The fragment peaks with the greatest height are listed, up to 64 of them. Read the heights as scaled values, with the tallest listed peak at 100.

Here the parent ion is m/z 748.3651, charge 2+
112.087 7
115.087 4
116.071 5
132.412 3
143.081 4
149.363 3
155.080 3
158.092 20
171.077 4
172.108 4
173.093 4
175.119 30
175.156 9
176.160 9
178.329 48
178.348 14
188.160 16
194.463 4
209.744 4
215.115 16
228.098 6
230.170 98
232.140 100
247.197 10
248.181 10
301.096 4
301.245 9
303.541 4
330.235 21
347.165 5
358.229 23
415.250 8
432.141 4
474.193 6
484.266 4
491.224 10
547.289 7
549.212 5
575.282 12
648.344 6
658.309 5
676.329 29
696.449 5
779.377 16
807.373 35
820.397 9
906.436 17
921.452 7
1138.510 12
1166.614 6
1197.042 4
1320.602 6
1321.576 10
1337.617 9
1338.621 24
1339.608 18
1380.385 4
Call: [TMT6plex]-QGC[Carbamidomethyl]TMVVGSDGR (almost certain)
Mods: a TMT 6/10/11-plex tag on the N-terminus and carbamidomethylation on C3
Elemental formula: C56[13C]4H103N18[15N]O21S2
Intensity explained: 63%
Bond coverage: 10 of 11
From protein: Phosphoglucomutase-like protein 5 (PGM5, Q15124)
Residues: 58-69
Species: Homo sapiens
Precursor neutral mass: 1494.716 Da
Assigned peaks:
112.087 7 immonium R-NH3
115.087 4 n/a
116.071 5 n/a
132.412 3 n/a
143.081 4 n/a
149.363 3 n/a
155.080 3 n/a
158.092 20 y1-NH3
171.077 4 n/a
172.108 4 n/a
173.093 4 n/a
175.119 30 y1
175.156 9 n/a
176.160 9 n/a
178.329 48 n/a
178.348 14 n/a
188.160 16 n/a
194.463 4 n/a
209.744 4 n/a
215.115 16 y2-NH3
228.098 6 n/a
230.170 98 tag ion
232.140 100 y2
247.197 10 n/a
248.181 10 n/a
301.096 4 n/a
301.245 9 n/a
303.541 4 n/a
330.235 21 a1
347.165 5 y3
358.229 23 b1
415.250 8 b2
432.141 4 n/a
474.193 6 y5-NH3
484.266 4 n/a
491.224 10 y5
547.289 7 a3
549.212 5 n/a
575.282 12 b3
648.344 6 n/a
658.309 5 b4-H2O
676.329 29 b4
696.449 5 n/a
779.377 16 a5
807.373 35 b5
820.397 9 y8
906.436 17 b6
921.452 7 y9
1138.510 12 y11
1166.614 6 n/a
1197.042 4 n/a
1320.602 6 n/a
1321.576 10 n/a
1337.617 9 n/a
1338.621 24 n/a
1339.608 18 n/a
1380.385 4 n/a

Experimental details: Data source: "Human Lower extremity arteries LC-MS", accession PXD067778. Material from Homo sapiens was analysed. Digest: trypsin. Instrument used: TripleTOF 5600. Fragmentation used: HCD.